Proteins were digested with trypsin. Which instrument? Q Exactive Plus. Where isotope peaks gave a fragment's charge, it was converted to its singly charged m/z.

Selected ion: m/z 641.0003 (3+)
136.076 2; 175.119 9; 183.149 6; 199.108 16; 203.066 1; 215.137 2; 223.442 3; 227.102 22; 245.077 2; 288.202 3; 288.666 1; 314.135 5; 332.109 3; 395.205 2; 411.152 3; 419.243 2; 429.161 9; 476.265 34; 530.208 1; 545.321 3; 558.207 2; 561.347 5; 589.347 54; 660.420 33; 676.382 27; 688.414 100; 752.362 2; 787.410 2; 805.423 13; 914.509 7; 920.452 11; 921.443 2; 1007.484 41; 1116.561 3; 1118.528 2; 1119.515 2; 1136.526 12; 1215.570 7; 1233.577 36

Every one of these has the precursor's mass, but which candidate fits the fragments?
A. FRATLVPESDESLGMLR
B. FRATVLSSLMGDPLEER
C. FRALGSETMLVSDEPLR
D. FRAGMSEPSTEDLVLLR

FRATLVPESDESLGMLR (A). Number of matched b and y ions: 14 for A, 4 for B, 3 for C and 2 for D.

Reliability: 99%
Fragment ions: y1 (175.119); y2 (288.202); y3 (419.243); y6 (676.382); y7 (805.423); y8 (920.452); y9 (1007.484); y10 (1136.526); y11 (1233.577); b4 (476.265); b5 (589.347); b6 (688.414); b8 (914.509); b10 (1116.561); y7-H2O (787.410); y11-H2O (1215.570); a5 (561.347); a6 (660.420); internal PE-CO (199.108); internal SD (203.066); internal TL (215.137); internal PE (227.102); internal DE (245.077); internal PES (314.135); internal ESD (332.109); internal PESD (429.161); internal PESDE (558.207)